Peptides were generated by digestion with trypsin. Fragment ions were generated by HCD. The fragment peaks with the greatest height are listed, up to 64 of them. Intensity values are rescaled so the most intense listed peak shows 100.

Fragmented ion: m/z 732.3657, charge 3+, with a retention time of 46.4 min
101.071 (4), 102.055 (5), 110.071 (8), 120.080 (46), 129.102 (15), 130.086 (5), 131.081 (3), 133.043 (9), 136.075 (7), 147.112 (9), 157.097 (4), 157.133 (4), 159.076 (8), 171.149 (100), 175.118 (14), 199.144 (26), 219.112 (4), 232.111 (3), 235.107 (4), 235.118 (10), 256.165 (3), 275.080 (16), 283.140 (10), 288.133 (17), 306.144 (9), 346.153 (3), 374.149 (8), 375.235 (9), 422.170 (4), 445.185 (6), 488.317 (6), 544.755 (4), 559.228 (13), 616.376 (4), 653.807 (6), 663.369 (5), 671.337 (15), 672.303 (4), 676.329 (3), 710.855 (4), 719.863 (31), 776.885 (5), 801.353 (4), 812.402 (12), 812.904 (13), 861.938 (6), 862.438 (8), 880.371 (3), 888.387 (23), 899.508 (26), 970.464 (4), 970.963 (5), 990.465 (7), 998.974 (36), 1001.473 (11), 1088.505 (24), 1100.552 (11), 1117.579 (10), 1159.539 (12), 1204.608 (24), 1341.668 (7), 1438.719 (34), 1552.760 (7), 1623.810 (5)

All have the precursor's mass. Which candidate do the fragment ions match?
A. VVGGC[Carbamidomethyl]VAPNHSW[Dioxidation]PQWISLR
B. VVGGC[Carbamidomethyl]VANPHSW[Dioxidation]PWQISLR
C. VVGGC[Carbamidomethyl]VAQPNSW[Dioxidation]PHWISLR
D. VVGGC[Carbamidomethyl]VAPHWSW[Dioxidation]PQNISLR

Answer B: VVGGC[Carbamidomethyl]VANPHSW[Dioxidation]PWQISLR. Count of matched b and y ions: 17 for A, 20 for B, 12 for C and 12 for D.

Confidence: 0.90
Peak annotations: y1+ (175.118), y3+ (375.235), y4+ (488.317), y5+ (616.376), y7+ (899.508), y8+ (1117.579), y9+ (1204.608), y10+ (1341.668), y10++ (671.337), y11+ (1438.719), y11++ (719.863), y12+ (1552.760), y12++ (776.885), y13+ (1623.810), y13++ (812.402), y14++ (861.938), y16++ (970.464), y17++ (998.974), b2+ (199.144), b3+ (256.165), y8-NH3+ (1100.552), y11-H2O++ (710.855), y17-NH3++ (990.465), a2+ (171.149), int(VG-CO) (129.102), int(VG) (157.097), int(PH) (235.118), int(GGC[Carbamidomethyl]) (275.080), int(ANP) (283.140), int(VGGC[Carbamidomethyl]) (374.149), int(C[Carbamidomethyl]VAN) (445.185), imm Q (101.071), imm H (110.071), imm C(cam) (133.043), y13++ M+1 (812.904), y14++ M+1 (862.438), y16++ M+1 (970.963)